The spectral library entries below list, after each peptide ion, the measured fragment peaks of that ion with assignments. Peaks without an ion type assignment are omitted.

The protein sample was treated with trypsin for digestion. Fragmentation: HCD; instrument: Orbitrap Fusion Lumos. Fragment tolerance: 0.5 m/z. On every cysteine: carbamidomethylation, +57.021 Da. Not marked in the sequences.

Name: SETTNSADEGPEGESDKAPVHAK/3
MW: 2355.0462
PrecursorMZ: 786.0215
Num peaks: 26
189.10 350 a2
217.13 520 b2
218.17 173 y2
300.16 168 b3-H2O
318.19 175 b3
355.20 311 y3
401.22 191 b4-H2O
551.38 473 y5
570.08 216 y11^2
622.40 291 y6
623.34 155 y6 iso1
682.99 437 y13^2
711.61 999 y14^2
750.48 272 y7
776.11 694 y15^2
833.60 708 y16^2
869.18 894 y17^2
912.49 674 y18^2
952.53 267 y9
969.67 657 y19^2
1020.28 445 y20^2
1070.69 500 y21^2
1138.62 310 y11
1139.64 193 y11 iso1
1364.76 218 y13
1421.75 245 y14
Confidence in the match: 99%

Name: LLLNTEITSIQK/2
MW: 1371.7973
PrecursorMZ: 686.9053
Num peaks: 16
199.11 999 a2
227.19 904 b2
340.21 180 b3
388.17 165 y3
475.27 352 y4
555.41 199 b5
576.36 496 y5
689.46 423 y6
690.42 165 y6 iso1
818.52 455 y7
919.55 602 y8
1016.53 188 y9-NH3
1033.57 794 y9
1034.50 295 y9 iso1
1146.65 864 y10
1147.66 481 y10 iso1
Confidence in the match: 99%

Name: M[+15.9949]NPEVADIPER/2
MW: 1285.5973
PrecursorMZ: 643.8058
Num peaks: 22
175.09 100 y1
244.19 147 b2-H2O
262.10 280 b2
359.27 60 b3
384.25 63 y3-NH3
400.26 83 y7^2
401.25 252 y3
402.28 70 y3 iso1
513.37 292 y9^2
514.33 490 y4
515.33 88 y4 iso1
587.30 56 b5
629.44 157 y5
635.57 197 precursor-NH3^2
700.38 401 y6
701.38 99 y6 iso1
799.45 304 y7
800.54 106 y7 iso1
928.52 229 y8
929.49 87 y8 iso1
1025.55 999 y9
1026.54 488 y9 iso1
Confidence in the match: 99%

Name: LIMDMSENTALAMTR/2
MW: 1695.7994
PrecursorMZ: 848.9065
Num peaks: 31
175.12 58 y1
199.14 600 a2
227.14 404 b2
276.14 123 y2
407.21 158 y3
473.30 147 b4
478.33 287 y4
591.38 183 y5
662.41 275 y6
763.49 175 y7
764.41 55 y7 iso1
860.52 62 y8-NH3
877.49 415 y8
878.47 150 y8 iso1
988.40 49 y9-H2O
989.48 65 y9-NH3
1006.55 397 y9
1007.55 192 y9 iso1
1075.52 51 y10-H2O
1076.54 103 y10-NH3
1093.60 999 y10
1094.59 359 y10 iso1
1207.49 59 y11-NH3
1224.61 571 y11
1225.64 229 y11 iso1
1339.67 750 y12
1340.67 411 y12 iso1
1452.64 65 y13-H2O
1453.67 89 y13-NH3
1470.75 814 y13
1471.70 484 y13 iso1
Confidence in the match: 99%

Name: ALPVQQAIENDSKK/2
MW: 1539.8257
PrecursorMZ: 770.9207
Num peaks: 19
572.05 192 y10-H2O^2
580.86 110 y10^2
591.27 94 y5
679.10 999 y12^2
720.37 153 y6
833.50 129 y7
834.46 69 y7 iso1
904.53 220 y8
905.49 106 y8 iso1
1015.59 117 y9-NH3
1016.62 67 y9-NH3 iso1
1032.53 210 y9
1033.54 117 y9 iso1
1143.62 162 y10-NH3
1144.64 68 y10-NH3 iso1
1160.63 168 y10
1259.72 56 y11
1356.77 156 y12
1357.78 84 y12 iso1
Confidence in the match: 99%

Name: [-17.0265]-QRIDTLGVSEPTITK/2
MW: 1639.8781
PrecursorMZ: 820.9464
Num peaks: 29
230.12 99 y2-H2O
248.18 431 y2
361.29 134 y3
468.36 94 a4 or b9-H2O^2
496.27 350 b4
559.41 415 y5
560.35 109 y5 iso1
710.44 146 b6
748.12 105 b14^2
767.48 150 b7
775.49 135 y7
812.17 460 precursor-H2O^2
838.51 98 a8
866.53 334 b8
867.52 86 b8 iso1
931.59 122 y9
953.55 162 b9
1054.62 261 a10
1082.60 999 b10
1083.56 409 b10 iso1
1145.69 135 y11
1252.74 107 a12
1262.67 332 b12-H2O
1280.68 426 b12
1281.70 250 b12 iso1
1365.81 336 a13
1393.81 332 b13
1394.79 198 b13 iso1
1494.92 127 b14
Confidence in the match: 99%